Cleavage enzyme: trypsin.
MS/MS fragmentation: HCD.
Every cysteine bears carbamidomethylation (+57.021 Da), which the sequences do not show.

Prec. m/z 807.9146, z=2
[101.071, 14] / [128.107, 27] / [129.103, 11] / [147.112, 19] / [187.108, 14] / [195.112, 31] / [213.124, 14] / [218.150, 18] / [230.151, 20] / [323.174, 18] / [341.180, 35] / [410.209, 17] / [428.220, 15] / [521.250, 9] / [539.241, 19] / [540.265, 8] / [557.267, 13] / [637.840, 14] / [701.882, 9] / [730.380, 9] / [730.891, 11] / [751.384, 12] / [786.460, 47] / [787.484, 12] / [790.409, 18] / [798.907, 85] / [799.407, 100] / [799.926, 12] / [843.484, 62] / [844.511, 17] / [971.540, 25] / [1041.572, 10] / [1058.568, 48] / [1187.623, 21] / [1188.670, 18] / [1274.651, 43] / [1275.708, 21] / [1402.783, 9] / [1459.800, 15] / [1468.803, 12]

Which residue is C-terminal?
Lysine [K].

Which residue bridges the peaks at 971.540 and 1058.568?
That is a gap of 87.028, so it matches serine (S) (residue mass 87.032).

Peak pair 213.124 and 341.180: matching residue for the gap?
The peaks are 128.056 apart, matching glutamine (Q) with residue mass 128.059.

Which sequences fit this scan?
[Acetyl]-LGQSESQGPPRAFAK 0.99

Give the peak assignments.
101.071,imm Q
128.107,a1
129.103,y1-H2O
147.112,y1
195.112,b2-H2O
213.124,b2
218.150,y2
323.174,b3-H2O
341.180,b3
410.209,b4-H2O
428.220,b4
539.241,b5-H2O
557.267,b5
637.840,y12++
730.380,y14++
786.460,y7
798.907,precursor-H2O++
799.407,precursor-NH3++
843.484,y8
971.540,y9
1058.568,y10
1187.623,y11
1274.651,y12

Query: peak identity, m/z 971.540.
It is y9 at m/z 971.540: the last 9 residues (QGPPRAFAK), charge 1+.

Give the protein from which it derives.
26S proteasome non-ATPase regulatory subunit 9 (PSMD9, O00233), residues 124 to 138.

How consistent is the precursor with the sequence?
The calculated m/z is 807.9154, so the error is -0.9 ppm.

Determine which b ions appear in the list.
b2, b3, b4 and b5.